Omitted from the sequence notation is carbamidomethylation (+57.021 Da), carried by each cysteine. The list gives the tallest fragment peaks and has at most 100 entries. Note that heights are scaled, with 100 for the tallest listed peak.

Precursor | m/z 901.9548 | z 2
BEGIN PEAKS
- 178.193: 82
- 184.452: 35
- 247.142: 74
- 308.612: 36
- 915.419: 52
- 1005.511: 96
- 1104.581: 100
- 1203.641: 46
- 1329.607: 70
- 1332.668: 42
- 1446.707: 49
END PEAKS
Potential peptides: {"ENLNEVVSALTAQQMR": "probable"}
Theoretical neutral mass: 1801.8992 Da
Mass error: -2.3 ppm
Share of listed intensity explained: 42%
Bonds covered: 4 of 15
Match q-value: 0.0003
Order taken from the database: E1-N4, S8-R16
Fragment matches: 1005.511 = y9 | 1104.581 = y10 | 1203.641 = y11 | 1332.668 = y12

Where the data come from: Source species: Homo sapiens. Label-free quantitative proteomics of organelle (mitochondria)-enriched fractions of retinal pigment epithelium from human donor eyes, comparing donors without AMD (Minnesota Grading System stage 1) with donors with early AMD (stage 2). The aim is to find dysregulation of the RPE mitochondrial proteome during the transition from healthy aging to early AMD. Sample details: material: retinal pigment epithelium, organelle-enriched fraction; clinical group: early AMD (Minnesota Grading System stage 2). Digestion of the proteins employed trypsin. Instrument | Orbitrap Fusion Lumos.